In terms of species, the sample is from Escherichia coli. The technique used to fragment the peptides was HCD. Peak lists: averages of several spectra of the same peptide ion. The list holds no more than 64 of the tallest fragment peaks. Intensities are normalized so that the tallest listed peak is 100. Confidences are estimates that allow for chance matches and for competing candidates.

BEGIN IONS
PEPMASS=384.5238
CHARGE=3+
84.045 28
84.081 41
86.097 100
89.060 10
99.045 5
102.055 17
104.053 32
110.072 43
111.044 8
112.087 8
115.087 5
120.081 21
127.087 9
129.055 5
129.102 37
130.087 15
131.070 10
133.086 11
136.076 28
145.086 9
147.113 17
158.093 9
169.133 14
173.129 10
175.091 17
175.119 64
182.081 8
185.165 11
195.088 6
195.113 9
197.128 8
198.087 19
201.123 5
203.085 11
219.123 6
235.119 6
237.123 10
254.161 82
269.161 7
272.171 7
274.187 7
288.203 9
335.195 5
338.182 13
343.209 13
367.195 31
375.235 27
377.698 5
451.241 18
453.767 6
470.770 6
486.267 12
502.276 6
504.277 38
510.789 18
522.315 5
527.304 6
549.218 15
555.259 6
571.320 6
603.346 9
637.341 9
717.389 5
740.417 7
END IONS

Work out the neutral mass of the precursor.
1150.550 Da, which is the difference m/z − 1.00728 multiplied by 3.

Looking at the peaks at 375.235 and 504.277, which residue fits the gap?
Observed difference: 129.042. Matching residue: glutamate (E). Residue mass: 129.043.

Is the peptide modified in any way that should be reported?
Yes; phosphorylation on T3.

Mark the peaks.
y1 175.119
y2 288.203
y3 375.235
y4 504.277
y5 603.346
y7 717.389
b2 254.161
b5 549.218
y1-NH3 158.093
y4-H2O 486.267
b5-H3PO4 451.241
imm(E-H2O) 84.045
imm(L/I) 86.097
imm(E) 102.055
imm(R-NH3) 112.087

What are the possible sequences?
1) RPT(ph)GGVESLR - firm, 99%

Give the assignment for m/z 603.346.
You are looking at y5 at m/z 603.346, which corresponds to the last 5 residues (VESLR), charge 1+.

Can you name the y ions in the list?
y1, y2, y3, y4, y5 and y7.